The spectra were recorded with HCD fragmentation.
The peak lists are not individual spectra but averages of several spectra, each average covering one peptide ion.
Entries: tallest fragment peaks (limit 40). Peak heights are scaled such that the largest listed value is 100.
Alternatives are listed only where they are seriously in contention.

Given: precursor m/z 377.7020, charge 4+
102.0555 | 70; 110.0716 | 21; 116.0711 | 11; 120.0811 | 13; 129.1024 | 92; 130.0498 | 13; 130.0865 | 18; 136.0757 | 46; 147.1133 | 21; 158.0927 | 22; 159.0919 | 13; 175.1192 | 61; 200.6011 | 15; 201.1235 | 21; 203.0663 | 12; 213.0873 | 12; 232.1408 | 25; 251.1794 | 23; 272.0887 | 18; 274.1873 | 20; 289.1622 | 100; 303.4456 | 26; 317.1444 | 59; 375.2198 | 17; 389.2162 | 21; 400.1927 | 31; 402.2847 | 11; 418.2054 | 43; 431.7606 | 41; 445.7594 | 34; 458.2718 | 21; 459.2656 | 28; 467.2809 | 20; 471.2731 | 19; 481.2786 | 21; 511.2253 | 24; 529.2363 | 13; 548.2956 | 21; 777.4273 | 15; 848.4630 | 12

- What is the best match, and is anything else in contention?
  TKERVYLAEEGGR (confidence 0.99)

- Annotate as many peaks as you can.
  y1 = 175.1192 | y2 = 232.1408 | y3 = 289.1622 | y4 = 418.2054 | b6 = 777.4273 | b6++ = 389.2162 | b7++ = 445.7594 | b8++ = 481.2786 | y1-NH3 = 158.0927 | y4-H2O = 400.1927 | y4-H2O++ = 200.6011 | y5-H2O = 529.2363 | imm E = 102.0555 | imm Y = 136.0757

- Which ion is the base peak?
  The signal at m/z 289.1622 corresponds to y3, namely the last 3 residues (GGR), charge 1+.

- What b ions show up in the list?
  b6, b7 and b8.

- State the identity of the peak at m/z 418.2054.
  m/z 418.2054: y4, the last 4 residues (EGGR), charge 1+.